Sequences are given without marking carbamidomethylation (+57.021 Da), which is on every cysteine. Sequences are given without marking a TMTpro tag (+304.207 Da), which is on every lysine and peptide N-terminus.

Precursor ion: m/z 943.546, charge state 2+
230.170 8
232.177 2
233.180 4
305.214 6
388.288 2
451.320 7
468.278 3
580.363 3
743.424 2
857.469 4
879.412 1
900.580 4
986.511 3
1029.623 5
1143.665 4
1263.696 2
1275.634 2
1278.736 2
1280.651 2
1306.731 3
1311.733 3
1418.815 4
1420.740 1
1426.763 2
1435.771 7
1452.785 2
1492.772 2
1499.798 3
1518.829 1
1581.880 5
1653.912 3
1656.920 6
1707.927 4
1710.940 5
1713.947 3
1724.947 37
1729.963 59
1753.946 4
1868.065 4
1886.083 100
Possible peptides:
1. YKENYEK (prob. 0.99)
Molecular formula: C68[13C]21H139N13[15N]6O24
Intensity explained: 49%
Protein: Nebulin-related-anchoring protein (NRAP, A0A9F2R2M4)
Measured neutral mass: 1885.077 Da
Peaks accounted for:
305.214: cleaved tag
451.320: y(1)
468.278: b(1)
580.363: y(2)
743.424: y(3)
857.469: y(4)
900.580: b(2)
986.511: y(5)
1029.623: b(3)
1143.665: b(4)
1278.736: a(5)
1306.731: b(5)
1418.815: y(6)
1435.771: b(6)
1886.083: p

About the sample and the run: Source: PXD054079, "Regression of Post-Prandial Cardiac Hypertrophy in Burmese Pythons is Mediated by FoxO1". Origin (species): Python bivittatus. The sample: material: heart ventricle tissue; mixed: pooled feeding timepoints (TMT multiplex). Proteins were proteolysed with trypsin. Spectra from Q Exactive HF-X. Multiply charged fragments may be listed at their singly charged m/z, since the data were charge-deconvoluted.